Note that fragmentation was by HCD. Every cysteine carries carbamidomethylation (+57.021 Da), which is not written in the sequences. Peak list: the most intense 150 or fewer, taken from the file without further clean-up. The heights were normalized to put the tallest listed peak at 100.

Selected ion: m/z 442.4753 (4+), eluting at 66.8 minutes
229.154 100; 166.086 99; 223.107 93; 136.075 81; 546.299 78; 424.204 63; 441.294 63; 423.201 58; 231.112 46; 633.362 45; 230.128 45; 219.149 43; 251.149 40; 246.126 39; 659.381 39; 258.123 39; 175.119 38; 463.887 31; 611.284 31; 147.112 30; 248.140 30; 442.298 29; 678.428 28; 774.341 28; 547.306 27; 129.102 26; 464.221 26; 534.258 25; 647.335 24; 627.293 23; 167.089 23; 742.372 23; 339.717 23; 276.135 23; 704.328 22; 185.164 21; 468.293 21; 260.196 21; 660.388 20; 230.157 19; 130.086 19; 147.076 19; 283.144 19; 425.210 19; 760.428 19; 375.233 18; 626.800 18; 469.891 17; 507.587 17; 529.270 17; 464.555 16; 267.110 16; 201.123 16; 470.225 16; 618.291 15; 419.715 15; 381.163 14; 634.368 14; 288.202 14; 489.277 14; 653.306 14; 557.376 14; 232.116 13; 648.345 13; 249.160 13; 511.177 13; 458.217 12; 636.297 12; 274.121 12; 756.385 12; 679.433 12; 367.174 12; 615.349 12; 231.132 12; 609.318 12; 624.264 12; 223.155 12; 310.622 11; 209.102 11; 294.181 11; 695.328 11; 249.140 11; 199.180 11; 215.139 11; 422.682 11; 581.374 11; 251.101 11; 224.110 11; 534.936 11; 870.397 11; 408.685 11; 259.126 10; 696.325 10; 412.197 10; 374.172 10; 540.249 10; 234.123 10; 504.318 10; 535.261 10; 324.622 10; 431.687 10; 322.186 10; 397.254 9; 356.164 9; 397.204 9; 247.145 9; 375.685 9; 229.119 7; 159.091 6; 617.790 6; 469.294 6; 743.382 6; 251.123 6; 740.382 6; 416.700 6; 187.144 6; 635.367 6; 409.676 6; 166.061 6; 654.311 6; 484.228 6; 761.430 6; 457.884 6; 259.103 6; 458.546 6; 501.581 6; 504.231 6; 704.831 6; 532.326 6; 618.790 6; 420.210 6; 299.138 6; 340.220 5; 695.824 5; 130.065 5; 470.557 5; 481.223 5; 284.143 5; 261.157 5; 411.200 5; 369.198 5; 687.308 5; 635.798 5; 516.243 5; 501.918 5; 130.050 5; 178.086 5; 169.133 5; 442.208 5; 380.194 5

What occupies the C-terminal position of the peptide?
Arginine, i.e. R.

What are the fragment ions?
175.119 [y1] | 219.149 [a2] | 247.145 [b2] | 259.103 [internal GNS] | 288.202 [y2] | 375.233 [y3] | 380.194 [internal LHE] | 424.204 [y11 3+] | 469.891 [y12 3+] | 470.225 [y12 3+ isotope] | 470.557 [y12 3+ 2nd isotope] | 489.277 [y4] | 504.231 [b8 2+] | 507.587 [y13 3+] | 511.177 [internal HEED] | 529.270 [y5-NH3] | 546.299 [y5] | 547.306 [y5 isotope] | 626.800 [y11-H2O 2+] | 627.293 [y11-NH3 2+] | 635.798 [y11 2+] | 659.381 [y6] | 660.388 [y6 isotope] | 695.328 [y12-H2O 2+] | 695.824 [y12-H2O 2+ isotope] | 704.328 [y12 2+] | 704.831 [y12 2+ isotope] | 760.428 [y7] | 761.430 [y7 isotope] | 870.397 [b7]

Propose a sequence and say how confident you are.
#1 FVLHEEDHTLGNSLR: 99%

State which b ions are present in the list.
b2, b7 and b8.

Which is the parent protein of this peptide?
DNA-directed RNA polymerases I and III subunit RPAC2 (POLR1D, P0DPB6), residues 42 to 56.

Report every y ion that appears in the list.
y1, y2, y3, y4, y5, y6, y7, y11, y12 and y13.

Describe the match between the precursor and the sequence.
Since the calculated m/z is 442.4760, the error works out to -1.5 ppm.